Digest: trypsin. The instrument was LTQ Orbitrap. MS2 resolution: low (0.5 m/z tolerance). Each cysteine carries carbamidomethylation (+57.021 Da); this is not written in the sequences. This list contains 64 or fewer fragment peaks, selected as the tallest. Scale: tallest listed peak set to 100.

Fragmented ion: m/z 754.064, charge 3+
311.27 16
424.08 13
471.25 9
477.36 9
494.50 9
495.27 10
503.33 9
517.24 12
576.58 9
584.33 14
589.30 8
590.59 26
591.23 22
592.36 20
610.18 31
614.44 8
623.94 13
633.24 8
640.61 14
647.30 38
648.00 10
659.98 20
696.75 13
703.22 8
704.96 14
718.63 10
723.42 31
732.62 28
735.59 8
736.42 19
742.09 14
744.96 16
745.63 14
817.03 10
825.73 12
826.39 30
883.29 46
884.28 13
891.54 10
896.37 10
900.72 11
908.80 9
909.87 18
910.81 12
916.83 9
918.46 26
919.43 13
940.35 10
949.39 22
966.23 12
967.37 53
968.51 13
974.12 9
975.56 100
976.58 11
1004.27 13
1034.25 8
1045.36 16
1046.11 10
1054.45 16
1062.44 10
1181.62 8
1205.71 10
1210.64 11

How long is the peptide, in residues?
It has 21 residues.

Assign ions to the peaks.
311.27 y3
424.08 y4
495.27 y5
517.24 b10^2+
610.18 y6
614.44 y11^2+
647.30 b12^2+
704.96 b13^2+
723.42 y7
817.03 b15-H2O^2+
826.39 b15^2+
883.29 b16^2+
916.83 y17^2+
949.39 y9-H2O
967.37 y9
968.51 y9 isotope
975.56 b18^2+
1004.27 b19^2+
1054.45 b20^2+

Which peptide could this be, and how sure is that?
VAEEHAPSIVFIDEIDAIGTK(+6), probability 99%

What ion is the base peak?
The signal at m/z 975.56 is annotated b18^2+: the first 18 residues (VAEEHAPSIVFIDEIDAI), charge 2+.